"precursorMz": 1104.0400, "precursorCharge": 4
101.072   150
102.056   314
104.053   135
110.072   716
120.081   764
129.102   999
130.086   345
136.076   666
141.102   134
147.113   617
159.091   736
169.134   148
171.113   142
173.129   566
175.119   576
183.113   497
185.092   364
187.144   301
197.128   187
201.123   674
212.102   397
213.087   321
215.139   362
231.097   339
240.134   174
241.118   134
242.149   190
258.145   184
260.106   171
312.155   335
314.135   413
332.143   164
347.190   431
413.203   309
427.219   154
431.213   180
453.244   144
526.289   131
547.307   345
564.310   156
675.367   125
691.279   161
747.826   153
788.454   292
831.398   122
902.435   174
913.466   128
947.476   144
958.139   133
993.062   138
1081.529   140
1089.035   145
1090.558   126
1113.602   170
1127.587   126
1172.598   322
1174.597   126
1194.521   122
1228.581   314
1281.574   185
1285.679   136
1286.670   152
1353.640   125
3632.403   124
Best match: VTETLWFNLDRPC(cam)VEETELQQQEQQHQAWLQSIAEK as its M+1 isotope, probability 55%
Observed mass: 4412.131 Da (M+1 peak)
Annotation:
101.072   150 = immonium Q
102.056   314 = immonium E
104.053   135 = unassigned
110.072   716 = immonium H
120.081   764 = immonium F
129.102   999 = y1-H2O
130.086   345 = y1-NH3
136.076   666 = unassigned
141.102   134 = unassigned
147.113   617 = y1
159.091   736 = immonium W
169.134   148 = unassigned
171.113   142 = unassigned
173.129   566 = a2
175.119   576 = unassigned
183.113   497 = b2-H2O
185.092   364 = unassigned
187.144   301 = internal TL-CO
197.128   187 = internal TL-H2O
201.123   674 = b2
212.102   397 = unassigned
213.087   321 = internal TE-H2O
215.139   362 = internal TL
231.097   339 = internal TE
240.134   174 = unassigned
241.118   134 = unassigned
242.149   190 = internal LQ
258.145   184 = y2-H2O
260.106   171 = internal C(cam)V
312.155   335 = b3-H2O
314.135   413 = internal TET-H2O
332.143   164 = internal TET
347.190   431 = y3
413.203   309 = b4-H2O
427.219   154 = unassigned
431.213   180 = b4
453.244   144 = unassigned
526.289   131 = b5-H2O
547.307   345 = y5
564.310   156 = unassigned
675.367   125 = y6
691.279   161 = unassigned
747.826   153 = unassigned
788.454   292 = y7
831.398   122 = unassigned
902.435   174 = unassigned
913.466   128 = unassigned
947.476   144 = unassigned
958.139   133 = unassigned
993.062   138 = unassigned
1081.529   140 = unassigned
1089.035   145 = unassigned
1090.558   126 = unassigned
1113.602   170 = unassigned
1127.587   126 = unassigned
1172.598   322 = unassigned
1174.597   126 = unassigned
1194.521   122 = unassigned
1228.581   314 = unassigned
1281.574   185 = unassigned
1285.679   136 = unassigned
1286.670   152 = unassigned
1353.640   125 = unassigned
3632.403   124 = unassigned

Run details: Material from Homo sapiens was analysed. Sample conditions: material: peripheral blood mononuclear cells; treatment: inflammatory stimulation plus dexamethasone; extract: nuclear proteins; method: Q Exactive LC-MS/MS. The peptides come from proteins digested with trypsin. Fragmentation method: HCD.